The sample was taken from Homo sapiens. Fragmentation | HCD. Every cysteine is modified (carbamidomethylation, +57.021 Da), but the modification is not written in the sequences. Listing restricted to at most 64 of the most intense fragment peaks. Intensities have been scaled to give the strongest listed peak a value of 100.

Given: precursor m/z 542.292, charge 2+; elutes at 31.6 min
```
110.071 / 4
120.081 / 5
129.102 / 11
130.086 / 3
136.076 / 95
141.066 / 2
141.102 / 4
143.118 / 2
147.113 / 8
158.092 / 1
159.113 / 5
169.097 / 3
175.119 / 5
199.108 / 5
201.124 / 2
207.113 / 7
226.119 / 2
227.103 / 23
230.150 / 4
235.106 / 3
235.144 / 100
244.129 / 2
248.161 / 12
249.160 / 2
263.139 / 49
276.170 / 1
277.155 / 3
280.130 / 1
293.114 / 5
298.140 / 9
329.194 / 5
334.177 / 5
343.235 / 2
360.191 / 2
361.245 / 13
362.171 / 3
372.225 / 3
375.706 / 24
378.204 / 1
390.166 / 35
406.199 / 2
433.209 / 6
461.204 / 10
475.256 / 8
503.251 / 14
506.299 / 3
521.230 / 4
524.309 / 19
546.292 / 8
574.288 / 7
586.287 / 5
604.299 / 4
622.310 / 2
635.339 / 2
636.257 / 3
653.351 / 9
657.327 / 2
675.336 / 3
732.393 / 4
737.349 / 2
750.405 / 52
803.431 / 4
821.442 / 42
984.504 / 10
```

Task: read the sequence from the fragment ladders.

The neutral mass of the precursor (m/z 542.292, 2+) is 1082.569 Da.

y-ion series, C-terminus onward, starting at 19.018 (water plus a proton):
y1 147.113: +128.095 = K
y2 248.161: +101.048 = T
y3 361.245: +113.084 = L/I
y4 524.309: +163.064 = Y
y5 653.351: +129.042 = E
y6 750.405: +97.054 = P
y7 821.442: +71.037 = A
y8 984.504: +163.062 = Y
End of the y ladder to MH+: 99.07 = V

b ions read from the N-terminal end; the starting point is a proton (1.007):
b2 263.139: +262.132 = possibly V + Y (order not shown)
b3 334.177: +71.038 = A

The peptide in the match is VYAPEYLTK, at 1082.565 Da by calculation. The ladders do not distinguish L from I.

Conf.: confident
Fragment ions: 129.102 [y1-H2O], 130.086 [y1-NH3], 136.076 [imm Y], 141.102 [int AP-CO], 147.113 [y1], 169.097 [int AP], 199.108 [int PE-CO], 207.113 [int YA-CO], 227.103 [int PE], 230.150 [y2-H2O], 235.106 [int YA], 235.144 [a2], 248.161 [y2], 249.160 [int YL-CO], 263.139 [b2], 277.155 [int YL], 280.130 [int APE-H2O], 293.114 [int EY], 298.140 [int APE], 334.177 [b3], 343.235 [y3-H2O], 360.191 [int YLT-H2O], 361.245 [y3], 375.706 [y6++], 378.204 [int YLT], 390.166 [int PEY], 406.199 [int EYL], 461.204 [int YAPE], 503.251 [int PEYL], 506.299 [y4-H2O], 524.309 [y4], 604.299 [int PEYLT], 635.339 [y5-H2O], 653.351 [y5], 732.393 [y6-H2O], 750.405 [y6], 803.431 [y7-H2O], 821.442 [y7], 984.504 [y8]